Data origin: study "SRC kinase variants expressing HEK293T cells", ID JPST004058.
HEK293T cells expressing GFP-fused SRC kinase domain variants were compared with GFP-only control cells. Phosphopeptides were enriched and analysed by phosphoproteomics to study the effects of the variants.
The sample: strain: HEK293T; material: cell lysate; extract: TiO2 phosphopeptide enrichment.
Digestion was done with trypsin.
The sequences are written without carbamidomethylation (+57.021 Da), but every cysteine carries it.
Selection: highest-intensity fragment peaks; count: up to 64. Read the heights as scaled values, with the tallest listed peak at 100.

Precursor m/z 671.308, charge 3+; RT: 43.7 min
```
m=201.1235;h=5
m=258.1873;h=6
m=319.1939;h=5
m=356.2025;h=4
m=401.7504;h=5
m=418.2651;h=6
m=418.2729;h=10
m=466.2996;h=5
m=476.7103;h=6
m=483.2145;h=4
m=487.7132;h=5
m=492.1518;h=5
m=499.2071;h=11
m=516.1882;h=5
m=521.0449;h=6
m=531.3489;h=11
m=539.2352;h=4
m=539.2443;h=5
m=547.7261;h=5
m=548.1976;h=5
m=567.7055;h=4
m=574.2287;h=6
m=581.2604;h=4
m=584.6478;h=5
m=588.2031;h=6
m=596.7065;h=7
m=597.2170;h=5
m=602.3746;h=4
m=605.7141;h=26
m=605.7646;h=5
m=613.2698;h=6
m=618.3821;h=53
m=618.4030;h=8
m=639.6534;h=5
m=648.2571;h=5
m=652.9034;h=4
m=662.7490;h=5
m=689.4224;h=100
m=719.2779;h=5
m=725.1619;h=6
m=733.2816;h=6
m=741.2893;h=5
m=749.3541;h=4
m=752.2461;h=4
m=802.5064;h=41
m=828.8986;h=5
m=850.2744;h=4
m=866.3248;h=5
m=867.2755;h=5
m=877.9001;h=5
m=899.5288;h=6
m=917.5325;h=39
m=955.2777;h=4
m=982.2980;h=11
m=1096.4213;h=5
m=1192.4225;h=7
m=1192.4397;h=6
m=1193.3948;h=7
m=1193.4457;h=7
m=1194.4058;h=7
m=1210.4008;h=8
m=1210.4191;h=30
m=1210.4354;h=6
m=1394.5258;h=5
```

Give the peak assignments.
y3 (319.19); y4 (418.27); y5 (531.35); y6 (618.38); y7 (689.42); y8 (802.51); y8++ (401.75); y9 (917.53); y16++ (877.90); b6 (752.25); b7 (867.28); b8 (982.30); b9++ (548.20); b10 (1210.42); b10++ (605.71); b12 (1394.53); b13++ (741.29); y2-NH3 (201.12); y9-H2O (899.53); y16-H3PO4++ (828.90); b5-H3PO4 (539.24); b9-H3PO4++ (499.21); b10-H2O (1192.42); b10-NH3 (1193.39); b10-H2O++ (596.71); b11-H3PO4++ (613.27); internal-PDS(ph)DDD (725.16); b10-NH3 iso1 (1194.41)

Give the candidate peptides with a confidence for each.
1. EKPDS(ph)DDDLDIASLVTAK (99%)

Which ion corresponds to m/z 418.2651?
The peak at m/z 418.2651 is y4: the last 4 residues (VTAK), charge 1+.

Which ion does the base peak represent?
Peak at m/z 689.4224, assigned y7: the last 7 residues (ASLVTAK), charge 1+.

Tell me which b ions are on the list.
b6, b7, b8, b9, b10, b12 and b13.